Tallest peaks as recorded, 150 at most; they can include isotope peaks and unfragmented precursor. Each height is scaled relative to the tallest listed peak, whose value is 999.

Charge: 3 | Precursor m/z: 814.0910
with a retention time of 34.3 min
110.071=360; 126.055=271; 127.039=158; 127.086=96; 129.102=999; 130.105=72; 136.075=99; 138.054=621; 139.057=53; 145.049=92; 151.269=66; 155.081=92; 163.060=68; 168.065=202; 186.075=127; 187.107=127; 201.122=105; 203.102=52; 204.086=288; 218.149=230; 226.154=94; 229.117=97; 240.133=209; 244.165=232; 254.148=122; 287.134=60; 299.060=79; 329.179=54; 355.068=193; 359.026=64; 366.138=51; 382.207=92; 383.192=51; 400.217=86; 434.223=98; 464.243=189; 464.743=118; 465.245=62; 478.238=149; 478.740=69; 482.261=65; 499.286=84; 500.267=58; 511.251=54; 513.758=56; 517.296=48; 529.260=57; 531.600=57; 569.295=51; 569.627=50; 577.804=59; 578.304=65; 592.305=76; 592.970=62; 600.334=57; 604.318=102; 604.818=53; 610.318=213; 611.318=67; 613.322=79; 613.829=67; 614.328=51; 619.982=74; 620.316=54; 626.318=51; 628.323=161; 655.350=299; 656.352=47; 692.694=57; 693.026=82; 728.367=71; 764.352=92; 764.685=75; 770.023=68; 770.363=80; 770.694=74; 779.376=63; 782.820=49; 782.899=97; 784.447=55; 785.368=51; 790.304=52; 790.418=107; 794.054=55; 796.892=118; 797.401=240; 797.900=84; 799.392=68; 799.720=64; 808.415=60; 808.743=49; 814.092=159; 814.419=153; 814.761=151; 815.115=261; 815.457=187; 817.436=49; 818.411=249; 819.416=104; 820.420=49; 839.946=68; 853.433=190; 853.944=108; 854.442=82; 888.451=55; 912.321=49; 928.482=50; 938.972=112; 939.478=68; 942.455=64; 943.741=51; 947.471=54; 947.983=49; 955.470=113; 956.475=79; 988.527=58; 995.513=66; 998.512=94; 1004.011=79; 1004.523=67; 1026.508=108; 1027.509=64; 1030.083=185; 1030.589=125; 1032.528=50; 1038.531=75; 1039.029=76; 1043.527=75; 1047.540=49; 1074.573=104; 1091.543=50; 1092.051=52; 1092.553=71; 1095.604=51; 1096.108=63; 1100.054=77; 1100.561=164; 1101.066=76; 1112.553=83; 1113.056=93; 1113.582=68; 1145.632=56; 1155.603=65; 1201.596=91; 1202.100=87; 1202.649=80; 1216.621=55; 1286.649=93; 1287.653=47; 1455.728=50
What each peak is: 110.071 imm. H | 136.075 imm. Y | 201.122 y2-NH3 | 218.149 y2 | 329.179 y3-H2O | 434.223 y4 | 478.238 b9++ | 478.740 b9++ 13C | 513.758 b10++ | 569.295 b11-NH3++ | 577.804 b11++ | 578.304 b11++ 13C | 604.318 b12-H2O++ | 604.818 b12-H2O++ 13C | 613.322 b12++ | 613.829 b12++ 13C | 614.328 b12++ 13C2 | 655.350 b7 | 656.352 b7 13C | 728.367 b14++ | 790.418 a8 | 796.892 b15++ | 808.415 p-NH3+++ | 808.743 p-NH3+++ 13C | 814.092 p+++ | 814.419 p+++ 13C | 814.761 p+++ 13C2 | 818.411 b8 | 819.416 b8 13C | 820.420 b8 13C2 | 853.433 b16++ | 938.972 b18-NH3++ | 939.478 b18-NH3++ 13C | 947.471 b18++ | 955.470 b9 | 956.475 b9 13C | 995.513 b19-NH3++ | 998.512 a10 | 1004.011 b19++ | 1026.508 b10 | 1027.509 b10 13C | 1038.531 b20-H2O++ | 1039.029 b20-H2O++ 13C | 1047.540 b20++ | 1286.649 y12 | 1287.653 y12 13C | 1455.728 b14
Peptide: GGARLAEYHAKATEHLSTLSEKA
Conf.: 99%
Modifications: none
Chemical formula: C105H170N32O35
Error: +0.2 ppm
Matched intensity: 30%
Bond coverage: 13 of 22
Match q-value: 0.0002
Protein's organism: Homo sapiens
Neutral mass: 2439.251 Da
Order not fixed by the main ion series: G1-E7, T13-E14, S17-T18, K22-A23

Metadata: The biological material was derived from Homo sapiens. HLA class I (W6/32) and class II (Tü39, L243) peptide complexes immunoaffinity purified from tissue; peptides analysed by reversed-phase nanoLC-MS/MS on LTQ Orbitrap, five technical replicates per sample; Proteome Discoverer search, unspecific cleavage, 5% FDR. Sample details: material: tumor tissue; clinical group: clear cell renal cell carcinoma; extract: HLA class II peptides (Tü39 and L243 immunoprecipitation). No digest: the peptides were measured without adding a protease. Tandem mass spectra were obtained on LTQ Orbitrap by means of HCD fragmentation.